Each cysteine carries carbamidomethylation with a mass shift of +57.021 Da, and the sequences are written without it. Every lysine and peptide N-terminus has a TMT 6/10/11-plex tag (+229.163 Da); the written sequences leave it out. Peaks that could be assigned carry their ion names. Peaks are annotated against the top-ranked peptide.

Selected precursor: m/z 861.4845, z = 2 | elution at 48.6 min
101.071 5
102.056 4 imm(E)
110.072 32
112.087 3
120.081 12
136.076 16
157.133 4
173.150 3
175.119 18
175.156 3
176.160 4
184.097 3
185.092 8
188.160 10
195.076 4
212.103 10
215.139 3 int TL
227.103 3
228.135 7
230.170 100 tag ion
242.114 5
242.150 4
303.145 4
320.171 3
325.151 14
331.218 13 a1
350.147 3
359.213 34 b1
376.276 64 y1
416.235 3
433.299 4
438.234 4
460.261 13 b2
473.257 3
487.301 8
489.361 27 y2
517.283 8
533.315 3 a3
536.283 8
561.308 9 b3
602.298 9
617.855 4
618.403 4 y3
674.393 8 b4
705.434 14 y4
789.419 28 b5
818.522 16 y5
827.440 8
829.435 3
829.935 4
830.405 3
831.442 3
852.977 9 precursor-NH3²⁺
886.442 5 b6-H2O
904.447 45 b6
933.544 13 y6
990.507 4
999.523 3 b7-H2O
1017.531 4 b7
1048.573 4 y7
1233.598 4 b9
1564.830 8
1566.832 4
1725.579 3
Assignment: ETTLDDISQ[Deamidated]IK
Conf.: confident
Not ruled out: -
Modifications: deamidation on Q9; Intensity explained: 61%; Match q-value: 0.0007; Source protein: Titin (Ttn, A2ASS6); Residues: 13423-13433

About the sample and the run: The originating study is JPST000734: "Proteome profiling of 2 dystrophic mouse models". The sample comes from Mus musculus. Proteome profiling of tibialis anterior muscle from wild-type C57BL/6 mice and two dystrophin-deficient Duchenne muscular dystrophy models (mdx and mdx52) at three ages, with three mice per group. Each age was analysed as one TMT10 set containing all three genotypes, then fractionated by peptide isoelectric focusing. Recorded for this sample: strain: C57BL/6 background; material: tibialis anterior muscle; health: mixed: healthy and Duchenne muscular dystrophy models; multiplexed genotypes: wild type, mdx, mdx52 (3 mice each); fraction: IEF fraction 11. For digestion, trypsin was used. Note that the data were acquired on Q Exactive with HCD fragmentation.